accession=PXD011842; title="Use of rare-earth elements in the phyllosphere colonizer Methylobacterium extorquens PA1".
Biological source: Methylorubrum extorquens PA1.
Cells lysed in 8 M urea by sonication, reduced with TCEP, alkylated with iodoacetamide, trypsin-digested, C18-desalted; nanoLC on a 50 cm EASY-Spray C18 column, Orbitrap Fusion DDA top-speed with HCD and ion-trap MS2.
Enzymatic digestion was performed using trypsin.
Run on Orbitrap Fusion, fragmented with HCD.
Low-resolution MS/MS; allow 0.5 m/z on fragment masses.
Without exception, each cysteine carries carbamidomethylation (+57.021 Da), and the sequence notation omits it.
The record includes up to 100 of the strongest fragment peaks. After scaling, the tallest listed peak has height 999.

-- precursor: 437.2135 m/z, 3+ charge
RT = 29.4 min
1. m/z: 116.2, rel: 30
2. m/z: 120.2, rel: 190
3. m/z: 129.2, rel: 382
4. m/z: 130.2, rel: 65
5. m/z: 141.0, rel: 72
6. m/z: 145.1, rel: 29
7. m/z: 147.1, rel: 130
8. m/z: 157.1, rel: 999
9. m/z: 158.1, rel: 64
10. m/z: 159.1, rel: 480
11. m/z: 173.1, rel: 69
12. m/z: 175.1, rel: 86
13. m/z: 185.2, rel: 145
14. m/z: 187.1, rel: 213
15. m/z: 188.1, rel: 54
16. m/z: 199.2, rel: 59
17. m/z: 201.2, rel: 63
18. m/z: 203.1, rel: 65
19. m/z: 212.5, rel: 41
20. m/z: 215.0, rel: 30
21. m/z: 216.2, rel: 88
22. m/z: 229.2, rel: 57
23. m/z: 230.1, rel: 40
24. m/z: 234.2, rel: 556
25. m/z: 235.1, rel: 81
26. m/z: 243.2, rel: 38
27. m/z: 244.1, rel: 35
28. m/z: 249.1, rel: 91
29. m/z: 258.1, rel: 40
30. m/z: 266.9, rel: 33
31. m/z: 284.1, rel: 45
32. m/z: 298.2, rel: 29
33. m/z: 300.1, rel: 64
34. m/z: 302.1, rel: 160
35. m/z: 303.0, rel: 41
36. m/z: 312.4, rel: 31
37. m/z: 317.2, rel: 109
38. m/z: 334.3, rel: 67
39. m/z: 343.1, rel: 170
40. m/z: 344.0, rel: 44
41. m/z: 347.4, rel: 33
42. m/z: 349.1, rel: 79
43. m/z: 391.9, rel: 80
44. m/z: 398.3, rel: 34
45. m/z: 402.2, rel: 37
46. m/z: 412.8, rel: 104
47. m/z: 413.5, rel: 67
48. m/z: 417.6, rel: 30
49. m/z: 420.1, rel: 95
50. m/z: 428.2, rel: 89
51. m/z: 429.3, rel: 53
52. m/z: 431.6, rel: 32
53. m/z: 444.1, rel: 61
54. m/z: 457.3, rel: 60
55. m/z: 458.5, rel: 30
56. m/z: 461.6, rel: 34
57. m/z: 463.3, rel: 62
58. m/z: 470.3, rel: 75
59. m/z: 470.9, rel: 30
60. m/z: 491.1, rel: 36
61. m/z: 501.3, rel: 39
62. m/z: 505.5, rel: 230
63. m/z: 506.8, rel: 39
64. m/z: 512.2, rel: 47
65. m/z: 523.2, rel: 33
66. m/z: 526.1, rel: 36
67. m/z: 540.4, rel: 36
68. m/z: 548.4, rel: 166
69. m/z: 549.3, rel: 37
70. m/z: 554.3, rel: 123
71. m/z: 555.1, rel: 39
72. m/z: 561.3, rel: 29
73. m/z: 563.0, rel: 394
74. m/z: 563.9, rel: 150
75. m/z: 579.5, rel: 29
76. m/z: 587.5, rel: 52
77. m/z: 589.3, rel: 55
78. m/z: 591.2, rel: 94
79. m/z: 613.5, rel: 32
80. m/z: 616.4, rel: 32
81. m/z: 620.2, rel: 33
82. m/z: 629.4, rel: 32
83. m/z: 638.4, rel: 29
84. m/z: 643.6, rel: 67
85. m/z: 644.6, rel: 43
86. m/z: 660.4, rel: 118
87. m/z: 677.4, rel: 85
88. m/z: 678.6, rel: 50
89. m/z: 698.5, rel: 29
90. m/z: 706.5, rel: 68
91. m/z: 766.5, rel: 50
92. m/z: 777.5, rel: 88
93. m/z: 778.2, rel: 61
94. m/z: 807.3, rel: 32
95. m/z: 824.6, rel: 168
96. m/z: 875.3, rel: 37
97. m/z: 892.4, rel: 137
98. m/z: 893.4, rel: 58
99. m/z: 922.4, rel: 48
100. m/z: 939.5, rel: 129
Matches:
- AIDADFEKADSK (0.99)
Elemental formula: C56H88N14O22; Explained intensity: 47%; Precursor neutral mass: 1308.619 Da; Order not shown by the fragments: A1-I2
What each peak is:
mz,ion
120.2,immonium F
129.2,y1-H2O
147.1,y1
157.1,a2
175.1,y3^2
185.2,b2
216.2,y2-H2O
234.2,y2
300.1,b3
317.2,b6^2
402.2,y4-H2O
412.8,y7^2
420.1,y4
470.3,y8^2
548.4,y5
549.3,y5 isotope
554.3,y10-H2O^2
563.0,y10^2
660.4,y6-NH3
677.4,y6
678.6,y6 isotope
824.6,y7
939.5,y8